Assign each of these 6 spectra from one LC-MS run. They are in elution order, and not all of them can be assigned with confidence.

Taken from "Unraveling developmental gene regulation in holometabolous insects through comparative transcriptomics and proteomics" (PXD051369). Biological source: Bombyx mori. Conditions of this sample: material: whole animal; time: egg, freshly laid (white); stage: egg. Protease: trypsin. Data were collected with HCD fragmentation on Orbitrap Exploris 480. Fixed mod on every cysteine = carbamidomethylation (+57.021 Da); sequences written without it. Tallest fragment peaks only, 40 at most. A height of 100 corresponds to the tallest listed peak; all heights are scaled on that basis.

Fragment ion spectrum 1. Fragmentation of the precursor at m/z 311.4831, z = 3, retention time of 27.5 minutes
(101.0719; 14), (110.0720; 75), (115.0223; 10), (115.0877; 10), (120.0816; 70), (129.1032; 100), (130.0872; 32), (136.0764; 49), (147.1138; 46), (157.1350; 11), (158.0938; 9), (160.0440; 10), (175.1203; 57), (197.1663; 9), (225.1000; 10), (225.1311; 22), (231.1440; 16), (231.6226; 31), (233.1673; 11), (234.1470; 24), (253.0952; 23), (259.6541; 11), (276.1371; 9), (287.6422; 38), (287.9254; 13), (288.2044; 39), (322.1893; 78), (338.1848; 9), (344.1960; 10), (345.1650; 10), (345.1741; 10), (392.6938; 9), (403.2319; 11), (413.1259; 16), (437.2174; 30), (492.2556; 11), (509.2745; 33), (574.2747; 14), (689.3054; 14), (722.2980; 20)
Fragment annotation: H immonium at 110.0720; y1-H2O at 129.1032; y1-NH3 at 130.0872; Y immonium at 136.0764; y1 at 147.1138; internal CDH at 413.1259; y5 at 722.2980
Candidate sequences:
1. LPCDHYK, probability 0.25
Precursor neutral mass: 931.427 Da

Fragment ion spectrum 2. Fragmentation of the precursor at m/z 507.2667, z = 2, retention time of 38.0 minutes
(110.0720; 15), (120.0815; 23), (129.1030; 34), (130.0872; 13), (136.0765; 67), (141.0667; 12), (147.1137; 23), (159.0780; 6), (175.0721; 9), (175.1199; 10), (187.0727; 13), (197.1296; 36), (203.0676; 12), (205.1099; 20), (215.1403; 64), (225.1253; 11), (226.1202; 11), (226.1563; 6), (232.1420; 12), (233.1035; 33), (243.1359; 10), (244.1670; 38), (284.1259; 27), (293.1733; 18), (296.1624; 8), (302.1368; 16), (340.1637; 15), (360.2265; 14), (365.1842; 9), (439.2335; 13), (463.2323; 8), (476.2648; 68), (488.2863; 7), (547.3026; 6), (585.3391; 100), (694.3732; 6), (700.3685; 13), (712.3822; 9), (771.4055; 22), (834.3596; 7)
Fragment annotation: y1-H2O at 129.1030; y1-NH3 at 130.0872; y1 at 147.1137; a2 at 215.1403; b2-H2O at 225.1253; b2 at 243.1359; internal ADP at 284.1259; y5++ at 293.1733; b3-H2O at 296.1624; internal PQN at 340.1637; y3 at 360.2265; internal PQNV at 439.2335; y4 at 488.2863; y5 at 585.3391; y6 at 700.3685; y7 at 771.4055
Candidate sequences:
1. ELADPQNVK, probability 0.90
Precursor neutral mass: 1012.519 Da

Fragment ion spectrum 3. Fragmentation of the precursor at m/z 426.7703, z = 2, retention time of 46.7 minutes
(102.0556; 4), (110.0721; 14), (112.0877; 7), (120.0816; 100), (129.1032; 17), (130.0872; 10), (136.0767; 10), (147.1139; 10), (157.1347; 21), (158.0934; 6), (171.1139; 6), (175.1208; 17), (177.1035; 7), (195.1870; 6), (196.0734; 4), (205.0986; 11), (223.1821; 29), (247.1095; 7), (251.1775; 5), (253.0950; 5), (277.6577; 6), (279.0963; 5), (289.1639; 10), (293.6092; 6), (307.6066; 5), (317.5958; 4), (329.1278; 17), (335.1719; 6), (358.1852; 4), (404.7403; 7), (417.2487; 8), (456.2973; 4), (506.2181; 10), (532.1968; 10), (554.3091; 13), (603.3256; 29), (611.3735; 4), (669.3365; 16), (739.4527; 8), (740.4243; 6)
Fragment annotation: H immonium at 110.0721; y1-H2O at 129.1032; y1-NH3 at 130.0872; y1 at 147.1139; b2 at 171.1139; y7 at 739.4527
Candidate sequences:
1. LGALHITK, probability 0.60
Precursor neutral mass: 851.526 Da

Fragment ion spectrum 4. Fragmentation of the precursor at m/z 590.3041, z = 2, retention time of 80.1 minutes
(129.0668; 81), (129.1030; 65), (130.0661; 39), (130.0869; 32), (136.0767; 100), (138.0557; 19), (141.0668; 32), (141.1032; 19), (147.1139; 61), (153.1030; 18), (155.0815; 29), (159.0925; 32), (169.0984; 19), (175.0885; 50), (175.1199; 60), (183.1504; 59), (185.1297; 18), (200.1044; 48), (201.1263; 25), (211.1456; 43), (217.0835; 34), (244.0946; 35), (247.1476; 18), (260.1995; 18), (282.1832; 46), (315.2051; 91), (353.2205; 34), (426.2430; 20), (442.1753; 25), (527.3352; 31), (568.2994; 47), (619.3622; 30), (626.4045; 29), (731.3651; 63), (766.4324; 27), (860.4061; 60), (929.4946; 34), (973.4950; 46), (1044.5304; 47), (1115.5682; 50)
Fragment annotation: no ion series assigned
Candidate sequences: not identified
Precursor neutral mass: 1178.594 Da

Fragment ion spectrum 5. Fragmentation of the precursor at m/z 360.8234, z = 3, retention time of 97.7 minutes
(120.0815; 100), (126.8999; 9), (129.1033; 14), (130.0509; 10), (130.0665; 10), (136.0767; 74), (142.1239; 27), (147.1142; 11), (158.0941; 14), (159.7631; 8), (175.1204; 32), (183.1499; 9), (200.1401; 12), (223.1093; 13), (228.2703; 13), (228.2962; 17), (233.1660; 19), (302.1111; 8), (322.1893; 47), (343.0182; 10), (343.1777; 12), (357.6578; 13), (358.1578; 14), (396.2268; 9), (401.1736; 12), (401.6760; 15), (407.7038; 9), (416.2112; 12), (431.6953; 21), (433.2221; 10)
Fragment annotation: no ion series assigned
Candidate sequences: none found
Precursor neutral mass: 1079.448 Da

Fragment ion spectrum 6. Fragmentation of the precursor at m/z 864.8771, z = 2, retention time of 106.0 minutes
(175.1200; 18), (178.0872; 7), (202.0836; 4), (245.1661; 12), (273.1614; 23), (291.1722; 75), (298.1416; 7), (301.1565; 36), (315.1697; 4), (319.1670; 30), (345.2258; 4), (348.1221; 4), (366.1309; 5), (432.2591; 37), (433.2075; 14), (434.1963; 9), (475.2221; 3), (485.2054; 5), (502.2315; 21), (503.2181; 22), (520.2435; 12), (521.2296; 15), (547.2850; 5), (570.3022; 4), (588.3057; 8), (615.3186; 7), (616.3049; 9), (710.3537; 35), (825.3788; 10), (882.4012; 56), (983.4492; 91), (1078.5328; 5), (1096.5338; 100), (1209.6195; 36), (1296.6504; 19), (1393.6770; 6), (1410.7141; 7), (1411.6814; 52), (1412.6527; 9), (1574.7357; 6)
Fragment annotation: no ion series assigned
Candidate sequences: no reliable match
Precursor neutral mass: 1727.740 Da